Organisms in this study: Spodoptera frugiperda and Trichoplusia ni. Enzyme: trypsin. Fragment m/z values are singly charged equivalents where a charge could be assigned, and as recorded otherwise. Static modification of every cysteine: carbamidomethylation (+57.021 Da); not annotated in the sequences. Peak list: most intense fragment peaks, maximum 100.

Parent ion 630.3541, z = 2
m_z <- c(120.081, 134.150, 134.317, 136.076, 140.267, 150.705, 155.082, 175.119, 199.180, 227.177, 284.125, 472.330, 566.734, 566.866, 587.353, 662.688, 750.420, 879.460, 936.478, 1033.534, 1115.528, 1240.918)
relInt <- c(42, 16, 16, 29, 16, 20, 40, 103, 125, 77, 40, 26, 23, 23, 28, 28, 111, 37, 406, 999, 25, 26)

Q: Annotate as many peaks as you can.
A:
  175.119 y(1)
  472.330 y(4)
  587.353 y(5)
  750.420 y(6)
  879.460 y(7)
  936.478 y(8)
  1033.534 y(9)
  227.177 b(2)
  199.180 a(2)
  155.082 internal PG
  284.125 internal PGE
  136.076 immonium Y

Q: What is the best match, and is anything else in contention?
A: ILPGEYDALLR
How sure: 99%